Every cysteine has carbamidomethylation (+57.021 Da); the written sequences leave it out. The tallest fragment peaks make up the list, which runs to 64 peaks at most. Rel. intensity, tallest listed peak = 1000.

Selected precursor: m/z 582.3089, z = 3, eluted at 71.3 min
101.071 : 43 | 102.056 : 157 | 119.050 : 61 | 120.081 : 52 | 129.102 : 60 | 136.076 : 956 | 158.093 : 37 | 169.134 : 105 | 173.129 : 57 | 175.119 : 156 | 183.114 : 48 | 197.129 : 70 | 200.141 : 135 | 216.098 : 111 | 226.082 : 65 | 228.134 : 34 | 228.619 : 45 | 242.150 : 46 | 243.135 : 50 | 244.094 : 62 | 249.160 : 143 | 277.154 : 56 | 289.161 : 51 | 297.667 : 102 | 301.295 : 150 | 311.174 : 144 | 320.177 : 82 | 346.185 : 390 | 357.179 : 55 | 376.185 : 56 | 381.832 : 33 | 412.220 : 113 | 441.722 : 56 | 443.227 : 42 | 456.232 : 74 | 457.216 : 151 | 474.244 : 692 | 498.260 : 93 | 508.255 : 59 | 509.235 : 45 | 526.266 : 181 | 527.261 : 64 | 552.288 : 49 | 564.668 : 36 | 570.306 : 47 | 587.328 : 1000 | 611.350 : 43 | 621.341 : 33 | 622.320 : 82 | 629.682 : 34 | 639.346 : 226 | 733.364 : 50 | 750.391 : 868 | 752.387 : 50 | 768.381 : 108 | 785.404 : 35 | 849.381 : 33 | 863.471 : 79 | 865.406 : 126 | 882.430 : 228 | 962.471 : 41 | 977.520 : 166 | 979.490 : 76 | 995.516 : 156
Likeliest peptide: PVNTNLENLYLQGNR [99%]
Mods: none
From protein: Fibromodulin (FMOD, Q06828)
Species: Homo sapiens
Precursor neutral mass: 1743.905 Da
Residues the ladder does not order: P1-V2
Ions assigned: Q immonium at 101.071, E immonium at 102.056, Y immonium at 136.076, y1-NH3 at 158.093, a2 at 169.134, y1 at 175.119, b2 at 197.129, int. NL-CO at 200.141, int. NT at 216.098, int. EN-H2O at 226.082, int. NL at 228.134, int. LQ at 242.150, int. LE at 243.135, int. EN at 244.094, int. LY-CO at 249.160, int. LY at 277.154, y2 at 289.161, b3 at 311.174, y3 at 346.185, int. NLE at 357.179, b4 at 412.220, int. NTNL at 443.227, y4-H2O at 456.232, y4-NH3 at 457.216, y4 at 474.244, b5-H2O at 508.255, b5-NH3 at 509.235, b5 at 526.266, y5-NH3 at 570.306, y5 at 587.328, a6 at 611.350, b6-H2O at 621.341, b6-NH3 at 622.320, b6 at 639.346, y6-NH3 at 733.364, y6 at 750.391, b7 at 768.381, y7 at 863.471, b8-NH3 at 865.406, b8 at 882.430, y8 at 977.520, b9 at 995.516

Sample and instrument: The sample under study is from Homo sapiens. Experimental condition: material: articular cartilage; clinical group: normal (Collins grade 0-1); treatment: no treatment; time: 21 days culture; medium: low-glucose phenol red-free DMEM. Proteolytic enzyme: trypsin. Instrument and fragmentation method: Q Exactive HF-X, HCD.